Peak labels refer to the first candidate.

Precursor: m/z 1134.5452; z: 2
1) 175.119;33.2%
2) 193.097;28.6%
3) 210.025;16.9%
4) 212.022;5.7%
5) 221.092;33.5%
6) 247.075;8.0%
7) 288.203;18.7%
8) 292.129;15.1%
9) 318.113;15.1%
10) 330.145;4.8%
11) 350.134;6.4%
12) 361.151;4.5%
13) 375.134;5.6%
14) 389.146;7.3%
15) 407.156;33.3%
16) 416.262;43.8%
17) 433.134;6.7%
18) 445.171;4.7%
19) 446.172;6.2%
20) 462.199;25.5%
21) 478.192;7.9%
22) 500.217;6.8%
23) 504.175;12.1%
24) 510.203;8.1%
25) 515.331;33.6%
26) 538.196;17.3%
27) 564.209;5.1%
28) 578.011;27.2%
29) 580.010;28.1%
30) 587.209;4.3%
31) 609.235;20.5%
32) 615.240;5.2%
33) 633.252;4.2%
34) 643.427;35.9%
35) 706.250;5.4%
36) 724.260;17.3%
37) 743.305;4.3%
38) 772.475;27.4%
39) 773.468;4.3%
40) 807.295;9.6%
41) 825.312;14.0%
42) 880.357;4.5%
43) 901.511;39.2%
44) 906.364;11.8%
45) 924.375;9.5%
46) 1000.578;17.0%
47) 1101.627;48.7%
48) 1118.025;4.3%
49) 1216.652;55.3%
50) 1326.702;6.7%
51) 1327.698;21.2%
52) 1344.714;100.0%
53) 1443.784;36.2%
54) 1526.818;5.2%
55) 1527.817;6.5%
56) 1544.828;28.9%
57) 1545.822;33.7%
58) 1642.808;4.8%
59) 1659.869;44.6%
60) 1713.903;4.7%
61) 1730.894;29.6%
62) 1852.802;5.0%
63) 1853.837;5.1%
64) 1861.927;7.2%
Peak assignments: y1+ +R 175.119; y2+ +L 288.203; y3+ +Q 416.262; y4+ +V 515.331; y5+ +K 643.427; y6+ +E 772.475; y7+ +E 901.511; y8+ +V 1000.578; y9+ +T 1101.627; y10+ +D 1216.652; y11+ +Q 1344.714; y12+ +V 1443.784; y13+ +T 1544.828; y14+ +D 1659.869; y15+ +A 1730.894; y16+ +M 1861.927; b2+ +GY 221.092; b3+ +A 292.129; b4+ +D 407.156; b5+ +M 538.196; b6+ +A 609.235; b7+ +D 724.260; b8+ +T 825.312; b9+ +V 924.375; y11-H2O+ 1326.702; y11-NH3+ 1327.698; y13-H2O+ 1526.818; b4-H2O+ 389.146; b7-H2O+ 706.250; b8-H2O+ 807.295; b9-H2O+ 906.364; a2+ 193.097; a5+ 510.203; internal DM 247.075; internal ADM 318.113; internal YAD 350.134; y13-H2O+ iso1 1527.817; y13+ iso1 1545.822
Shortlist:
  GYADMADTVQDTVEEKVQLR (99%)
Calculated mass: 2267.0740 Da; Intensity explained: 81%; Bonds covered: 18 of 19; Source protein: Uncharacterized protein (LtaPh_0305800, A0A640K7D3); Organism: Leishmania tarentolae; Observed mass: 2267.076 Da

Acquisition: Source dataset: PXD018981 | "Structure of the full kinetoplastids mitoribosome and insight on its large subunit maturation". Species in the dataset: Leishmania tarentolae and Trypanosoma cruzi cruzi. Protease: trypsin. The peptide ions were fragmented by HCD; the mass spectrometer was Q Exactive.